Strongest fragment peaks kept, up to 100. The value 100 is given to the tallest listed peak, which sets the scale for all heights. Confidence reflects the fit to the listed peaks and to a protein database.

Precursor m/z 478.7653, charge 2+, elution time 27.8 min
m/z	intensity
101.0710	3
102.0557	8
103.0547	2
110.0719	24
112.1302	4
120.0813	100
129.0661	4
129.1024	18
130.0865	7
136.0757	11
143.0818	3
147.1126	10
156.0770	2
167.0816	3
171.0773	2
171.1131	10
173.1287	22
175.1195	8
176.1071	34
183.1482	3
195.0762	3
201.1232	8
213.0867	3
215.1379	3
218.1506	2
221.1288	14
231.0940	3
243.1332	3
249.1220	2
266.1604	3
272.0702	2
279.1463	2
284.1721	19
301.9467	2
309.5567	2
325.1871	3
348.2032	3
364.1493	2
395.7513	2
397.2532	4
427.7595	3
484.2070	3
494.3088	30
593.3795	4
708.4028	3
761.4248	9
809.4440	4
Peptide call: FTDVPLHK [very strong]
Modified residues: none; Molecular formula: C45H69N11O12; Precursor mass error: +3.5 ppm; Explained intensity: 59%; Source protein: CTP synthase (pyrG, S5ZJN6); Position in protein: 92-99; Residues whose order the peaks leave open: none
Annotated peaks:
- immonium F, 120.0813
- y(4), 494.3088
- immonium H, 110.0719
- y(2), 284.1721
- y(1)-H2O, 129.1024
- a(2), 221.1288
- y(1), 147.1126
- y(1)-NH3, 130.0865
- y(7), 809.4440
- y(5), 593.3795
- y(3), 397.2532
- internal-PLH, 348.2032
- y(2)-H2O, 266.1604
- y(6), 708.4028
- b(3), 364.1493
- b(2), 249.1220

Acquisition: Sample conditions: organism: Treponema pedis; material: cell pellet. Peptides were produced with trypsin as the protease. Measured on Q Exactive.